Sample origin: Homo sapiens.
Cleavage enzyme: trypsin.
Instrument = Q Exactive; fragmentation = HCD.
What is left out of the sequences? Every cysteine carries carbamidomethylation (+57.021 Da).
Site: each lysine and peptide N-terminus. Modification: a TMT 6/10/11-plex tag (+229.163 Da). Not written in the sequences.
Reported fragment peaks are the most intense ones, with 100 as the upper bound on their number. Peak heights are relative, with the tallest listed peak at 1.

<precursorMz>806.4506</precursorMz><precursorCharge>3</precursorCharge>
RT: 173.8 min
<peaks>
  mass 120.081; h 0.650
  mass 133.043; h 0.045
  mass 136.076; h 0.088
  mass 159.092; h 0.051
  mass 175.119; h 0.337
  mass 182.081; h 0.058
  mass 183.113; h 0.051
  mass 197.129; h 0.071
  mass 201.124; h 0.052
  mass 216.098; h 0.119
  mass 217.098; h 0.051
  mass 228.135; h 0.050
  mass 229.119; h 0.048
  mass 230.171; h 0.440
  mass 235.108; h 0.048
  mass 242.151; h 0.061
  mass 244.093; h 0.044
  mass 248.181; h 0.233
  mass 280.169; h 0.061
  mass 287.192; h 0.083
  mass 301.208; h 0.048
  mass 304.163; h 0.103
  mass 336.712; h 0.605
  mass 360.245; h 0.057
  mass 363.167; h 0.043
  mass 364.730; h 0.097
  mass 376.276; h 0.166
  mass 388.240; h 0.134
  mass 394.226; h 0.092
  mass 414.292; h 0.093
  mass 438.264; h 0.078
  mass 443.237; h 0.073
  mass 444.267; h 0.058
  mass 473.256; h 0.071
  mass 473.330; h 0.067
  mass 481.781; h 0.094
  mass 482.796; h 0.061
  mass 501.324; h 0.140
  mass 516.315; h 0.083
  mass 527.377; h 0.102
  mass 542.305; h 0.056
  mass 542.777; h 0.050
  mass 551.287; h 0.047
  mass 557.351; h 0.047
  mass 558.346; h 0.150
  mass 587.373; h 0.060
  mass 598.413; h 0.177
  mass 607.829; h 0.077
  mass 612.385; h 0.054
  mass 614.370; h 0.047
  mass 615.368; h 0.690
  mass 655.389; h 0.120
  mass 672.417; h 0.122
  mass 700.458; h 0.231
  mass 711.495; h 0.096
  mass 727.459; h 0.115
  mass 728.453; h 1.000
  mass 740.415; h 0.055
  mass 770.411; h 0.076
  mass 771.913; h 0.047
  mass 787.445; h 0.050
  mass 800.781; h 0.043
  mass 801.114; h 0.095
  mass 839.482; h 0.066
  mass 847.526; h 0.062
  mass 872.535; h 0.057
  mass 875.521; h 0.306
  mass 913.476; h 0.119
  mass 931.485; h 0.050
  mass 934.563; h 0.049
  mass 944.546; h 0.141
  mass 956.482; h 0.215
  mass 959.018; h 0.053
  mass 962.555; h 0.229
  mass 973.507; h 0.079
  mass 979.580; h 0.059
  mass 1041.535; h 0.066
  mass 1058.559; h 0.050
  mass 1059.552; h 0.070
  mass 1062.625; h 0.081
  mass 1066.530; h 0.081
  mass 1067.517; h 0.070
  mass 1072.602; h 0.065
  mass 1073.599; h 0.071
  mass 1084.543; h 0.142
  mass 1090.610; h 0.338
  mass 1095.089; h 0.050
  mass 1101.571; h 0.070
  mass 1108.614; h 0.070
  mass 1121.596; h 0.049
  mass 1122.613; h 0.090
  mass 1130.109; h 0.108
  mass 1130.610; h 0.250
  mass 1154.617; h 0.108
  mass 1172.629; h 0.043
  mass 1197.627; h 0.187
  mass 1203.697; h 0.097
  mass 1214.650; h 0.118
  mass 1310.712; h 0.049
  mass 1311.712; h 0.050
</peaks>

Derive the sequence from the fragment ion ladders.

Charge 3+ and m/z 806.4506 put the neutral mass of the precursor at 2416.330 Da.

y ladder (C-terminus first), start = water + proton (19.018):
y1 175.119: +156.101 = R
y2 304.163: +129.044 = E
y(n) 672.417: +368.254 = an unresolved gap
y(n) 787.445: +115.028 = D
y(n) 973.507: +186.062 = a gap, perhaps W, or A + D, or E + G
y(n) 1101.571: +128.064 = Q
y(n) 1214.650: +113.079 = L/I
From the last y ion to the whole peptide (MH+): 1202.69 = an unresolved gap

Take a proton (1.007) as the start and read the b series from the N-terminus:
b1 287.192: +286.185 = G with the terminal +229.16
b2 388.240: +101.048 = T
b3 501.324: +113.084 = L/I
b4 558.346: +57.022 = G
b5 615.368: +57.022 = G
b6 728.453: +113.085 = L/I
b7 875.521: +147.068 = F
b8 962.555: +87.034 = S
b9 1090.610: +128.055 = Q
b10 1203.697: +113.087 = L/I

The steps fix GTLGGLFSQLLQ(186.062 Da)D(368.254 Da)ER, where a mass stands for residues that they leave open. L is written for L/I.

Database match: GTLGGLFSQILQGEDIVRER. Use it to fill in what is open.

GE accounts for the 186.062 gap (calc. 186.064).
IVR accounts for the 368.254 gap (calc. 368.254).
Calculated mass 2416.328 Da; observed 2416.330 Da.

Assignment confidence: very strong
Labelled peaks: immonium F = 120.081, y1 = 175.119, int. DI-CO = 201.124, int. SQ = 216.098, int. FS-H2O = 217.098, int. LGG = 228.135, int. DI = 229.119, intact tag = 230.171, int. FS = 235.108, int. QI = 242.151, y4++ = 280.169, b1 = 287.192, y2 = 304.163, y5++ = 336.712, a2 = 360.245, int. FSQ = 363.167, b2 = 388.240, y6++ = 394.226, y3-NH3 = 443.237, a3 = 473.330, b3 = 501.324, y4-NH3 = 542.305, y9-NH3++ = 542.777, y9++ = 551.287, b4 = 558.346, a5 = 587.373, y10++ = 607.829, b5 = 615.368, y5-NH3 = 655.389, y5 = 672.417, a6 = 700.458, b6 = 728.453, y6-NH3 = 770.411, y13++ = 771.913, y6 = 787.445, precursor-NH3+++ = 800.781, precursor-NH3+++ iso1 = 801.114, a7 = 847.526, b7 = 875.521, a8 = 934.563, b8-H2O = 944.546, y8-NH3 = 956.482, y17++ = 959.018, b8 = 962.555, y8 = 973.507, b9-H2O = 1072.602, b9-H2O iso1 = 1073.599, y9-NH3 = 1084.543, b9 = 1090.610, y9 = 1101.571, y10-NH3 = 1197.627, b10 = 1203.697, y10 = 1214.650, y11-NH3 = 1310.712, y11-NH3 iso1 = 1311.712